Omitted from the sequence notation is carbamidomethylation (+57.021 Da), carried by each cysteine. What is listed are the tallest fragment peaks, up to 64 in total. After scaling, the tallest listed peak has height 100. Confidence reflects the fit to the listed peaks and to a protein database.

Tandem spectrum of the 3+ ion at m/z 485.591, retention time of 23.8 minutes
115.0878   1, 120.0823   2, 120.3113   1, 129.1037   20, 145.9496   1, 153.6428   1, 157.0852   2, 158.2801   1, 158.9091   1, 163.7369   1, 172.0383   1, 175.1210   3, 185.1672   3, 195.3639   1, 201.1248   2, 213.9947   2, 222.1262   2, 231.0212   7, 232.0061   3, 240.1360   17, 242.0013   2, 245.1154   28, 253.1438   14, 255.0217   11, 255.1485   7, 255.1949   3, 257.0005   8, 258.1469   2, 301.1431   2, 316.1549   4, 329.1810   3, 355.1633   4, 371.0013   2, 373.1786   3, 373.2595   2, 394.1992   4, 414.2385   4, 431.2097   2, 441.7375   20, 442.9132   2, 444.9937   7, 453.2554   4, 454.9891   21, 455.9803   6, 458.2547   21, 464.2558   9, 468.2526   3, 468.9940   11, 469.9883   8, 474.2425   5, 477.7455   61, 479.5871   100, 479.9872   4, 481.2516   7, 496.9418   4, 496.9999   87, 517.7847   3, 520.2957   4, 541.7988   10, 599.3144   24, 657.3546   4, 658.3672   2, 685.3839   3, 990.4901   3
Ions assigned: {"y1 +R": 175.1210, "y3 +VV": 373.2595, "y4 +M(+15.99)": 520.2957, "y5 +H": 657.3546, "y5^2": 329.1810, "y7^2 +PQ": 441.7375, "y9^2 +LS": 541.7988, "y10^2 +D": 599.3144, "precursor-H2O^3": 479.5871, "int DLS": 316.1549}
Sequence: TRDLSPQHM(+15.99)VVR
Est. probability: 99%
Not ruled out: -
Calculated monoisotopic mass: 1453.7460 Da
Explained intensity: 29%
Cleavages seen: 7 of 11
Order not shown by the fragments: T1-R2, L4-S5, P6-Q7

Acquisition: The sample under study is from Homo sapiens. Fragmentation | HCD.